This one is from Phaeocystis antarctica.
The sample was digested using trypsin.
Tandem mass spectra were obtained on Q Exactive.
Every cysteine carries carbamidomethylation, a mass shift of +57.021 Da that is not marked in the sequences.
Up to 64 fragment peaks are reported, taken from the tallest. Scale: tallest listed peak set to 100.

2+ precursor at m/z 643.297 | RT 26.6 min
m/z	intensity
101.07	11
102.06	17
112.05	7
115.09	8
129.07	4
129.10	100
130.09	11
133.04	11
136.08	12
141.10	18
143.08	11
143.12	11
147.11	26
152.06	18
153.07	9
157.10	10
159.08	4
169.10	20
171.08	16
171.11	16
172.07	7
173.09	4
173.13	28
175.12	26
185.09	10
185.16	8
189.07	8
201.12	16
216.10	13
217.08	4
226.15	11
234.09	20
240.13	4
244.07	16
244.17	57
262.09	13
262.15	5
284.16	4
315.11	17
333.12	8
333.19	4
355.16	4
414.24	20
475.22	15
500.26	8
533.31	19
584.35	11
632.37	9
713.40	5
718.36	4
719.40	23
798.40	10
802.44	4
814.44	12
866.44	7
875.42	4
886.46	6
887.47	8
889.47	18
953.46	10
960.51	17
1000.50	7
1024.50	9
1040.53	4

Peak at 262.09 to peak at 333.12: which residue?
With a residue mass of 71.04, alanine (A) matches the gap of 71.03.

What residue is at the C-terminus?
Arginine, i.e. R.

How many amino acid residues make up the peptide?
It contains 12 residues.

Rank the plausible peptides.
1. CTASM[+15.9949]SVSLASR (0.99)

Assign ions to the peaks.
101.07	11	n/a
102.06	17	n/a
112.05	7	n/a
115.09	8	n/a
129.07	4	n/a
129.10	100	n/a
130.09	11	n/a
133.04	11	a1
136.08	12	n/a
141.10	18	n/a
143.08	11	n/a
143.12	11	n/a
147.11	26	n/a
152.06	18	n/a
153.07	9	n/a
157.10	10	n/a
159.08	4	n/a
169.10	20	n/a
171.08	16	n/a
171.11	16	n/a
172.07	7	n/a
173.09	4	n/a
173.13	28	n/a
175.12	26	y1
185.09	10	n/a
185.16	8	n/a
189.07	8	n/a
201.12	16	n/a
216.10	13	n/a
217.08	4	n/a
226.15	11	n/a
234.09	20	a2
240.13	4	n/a
244.07	16	b2-H2O
244.17	57	n/a
262.09	13	b2
262.15	5	y2
284.16	4	n/a
315.11	17	b3-H2O
333.12	8	b3
333.19	4	y3
355.16	4	n/a
414.24	20	n/a
475.22	15	n/a
500.26	8	n/a
533.31	19	y5
584.35	11	n/a
632.37	9	y6
713.40	5	n/a
718.36	4	n/a
719.40	23	y7
798.40	10	n/a
802.44	4	y8-CH4SO
814.44	12	n/a
866.44	7	y8
875.42	4	n/a
886.46	6	n/a
887.47	8	n/a
889.47	18	y9-CH4SO
953.46	10	y9
960.51	17	y10-CH4SO
1000.50	7	n/a
1024.50	9	y10
1040.53	4	n/a